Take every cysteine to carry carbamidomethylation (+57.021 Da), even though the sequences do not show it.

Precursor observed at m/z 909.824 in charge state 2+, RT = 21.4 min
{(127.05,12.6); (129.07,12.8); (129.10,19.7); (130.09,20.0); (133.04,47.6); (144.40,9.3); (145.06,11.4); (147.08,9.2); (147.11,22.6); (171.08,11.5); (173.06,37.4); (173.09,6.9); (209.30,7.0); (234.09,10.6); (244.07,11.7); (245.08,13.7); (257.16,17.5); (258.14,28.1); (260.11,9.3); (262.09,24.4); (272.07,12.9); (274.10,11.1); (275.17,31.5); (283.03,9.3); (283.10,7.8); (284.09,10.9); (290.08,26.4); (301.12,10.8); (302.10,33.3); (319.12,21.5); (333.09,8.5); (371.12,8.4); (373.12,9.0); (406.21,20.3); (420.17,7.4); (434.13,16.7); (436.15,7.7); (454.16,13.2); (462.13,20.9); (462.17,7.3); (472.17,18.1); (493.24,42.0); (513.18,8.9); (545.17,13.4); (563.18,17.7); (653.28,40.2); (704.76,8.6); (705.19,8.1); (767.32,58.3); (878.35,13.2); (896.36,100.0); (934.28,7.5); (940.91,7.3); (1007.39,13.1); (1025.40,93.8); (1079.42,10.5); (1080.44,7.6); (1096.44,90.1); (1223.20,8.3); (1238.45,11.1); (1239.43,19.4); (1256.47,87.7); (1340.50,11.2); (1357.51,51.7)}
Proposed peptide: GDECTCAEENCSMQK 0.99
Modified residues: only the fixed ones; Calculated monoisotopic mass: 1817.6325 Da; Backbone bonds with an ion: 13 of 14; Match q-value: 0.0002; Observed mass: 1817.633 Da; Residues the ladder does not order: G1-D2
Marked peaks:
- y1, 147.11
- y2, 275.17
- y3, 406.21
- y4, 493.24
- y5, 653.28
- y6, 767.32
- y7, 896.36
- y8, 1025.40
- y9, 1096.44
- y10, 1256.47
- y11, 1357.51
- b2, 173.06
- b3, 302.10
- b4, 462.13
- b5, 563.18
- y1-18, 129.10
- y1-17, 130.09
- y2-18, 257.16
- y2-17, 258.14
- y7-18, 878.35
- y8-18, 1007.39
- y9-17, 1079.42
- y10-18, 1238.45
- y10-17, 1239.43
- b3-18, 284.09
- b5-18, 545.17
- b6-18, 705.19
- a2, 145.06
- a3, 274.10
- a4, 434.13
- int. CT-28, 234.09
- int. CT-18, 244.07
- int. DE, 245.08
- int. MQ, 260.11
- int. CT, 262.09
- int. EC-18, 272.07
- int. EC, 290.08
- int. TCAE, 462.17
- C(cam) immonium, 133.04

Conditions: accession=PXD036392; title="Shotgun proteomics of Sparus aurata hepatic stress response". The origin of the sample is Sparus aurata. The sample: material: liver; trial: net handling; time: 45 days. Proteins were cut into peptides with trypsin. The peptides were measured on Q Exactive.